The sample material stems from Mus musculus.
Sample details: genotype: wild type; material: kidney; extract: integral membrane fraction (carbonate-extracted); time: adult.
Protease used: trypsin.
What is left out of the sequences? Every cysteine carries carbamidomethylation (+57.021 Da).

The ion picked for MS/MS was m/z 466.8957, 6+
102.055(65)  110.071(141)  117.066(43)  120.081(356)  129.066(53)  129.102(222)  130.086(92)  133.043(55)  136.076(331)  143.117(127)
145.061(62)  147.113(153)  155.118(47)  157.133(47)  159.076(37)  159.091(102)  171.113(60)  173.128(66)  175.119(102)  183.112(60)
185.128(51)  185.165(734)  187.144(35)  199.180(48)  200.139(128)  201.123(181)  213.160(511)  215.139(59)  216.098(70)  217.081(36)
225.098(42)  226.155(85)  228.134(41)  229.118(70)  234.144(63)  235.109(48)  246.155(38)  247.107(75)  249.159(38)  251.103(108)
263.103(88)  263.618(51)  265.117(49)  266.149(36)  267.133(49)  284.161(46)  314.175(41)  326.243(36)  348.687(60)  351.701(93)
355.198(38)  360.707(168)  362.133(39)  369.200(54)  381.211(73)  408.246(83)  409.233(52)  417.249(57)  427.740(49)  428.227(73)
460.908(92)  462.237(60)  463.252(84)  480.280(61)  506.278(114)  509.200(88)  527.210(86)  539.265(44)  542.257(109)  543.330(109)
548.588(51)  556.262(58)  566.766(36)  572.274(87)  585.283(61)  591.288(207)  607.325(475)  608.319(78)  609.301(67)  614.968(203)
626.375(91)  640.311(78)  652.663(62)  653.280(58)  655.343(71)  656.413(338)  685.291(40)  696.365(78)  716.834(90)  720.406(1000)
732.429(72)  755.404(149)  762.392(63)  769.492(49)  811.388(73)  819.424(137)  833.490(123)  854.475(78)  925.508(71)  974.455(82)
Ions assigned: 102.06 -> imm. E; 110.07 -> imm. H; 120.08 -> imm. F; 129.10 -> y1-H2O; 130.09 -> y1-NH3; 136.08 -> imm. Y; 147.11 -> y1; 235.11 -> a2; 263.10 -> b2; 348.69 -> y5^2; 509.20 -> b4-H2O; 527.21 -> b4; 556.26 -> y8^2; 572.27 -> y14^3; 591.29 -> y15^3; 614.97 -> y16^3; 652.66 -> y17^3; 696.37 -> y5; 716.83 -> y11^2; 811.39 -> y6; 974.46 -> y7
Peptide: FDYTVTNLAGGPKPHSHYDTEYRK
Chance of being right: 99%
Next best: none close
Mods: none
Mass error: +0.1 ppm
Protein match: Lysophosphatidic acid phosphatase type 6 (Acp6, Q8BP40)
Location: 82-105
Measured neutral mass: 2795.331 Da
Residues the ladder does not order: F1-D2, Y3-T4, V5-N7, G11-K13, P14-S16, T20-R23
Apparently also in the isolation window: VLLTM(ox)IAR/2 at m/z 466.78, with 175.12 -> y1; 213.16 -> b2; 246.16 -> y2; 326.24 -> b3; 506.28 -> y4; 607.33 -> y5; 720.41 -> y6; 833.49 -> y7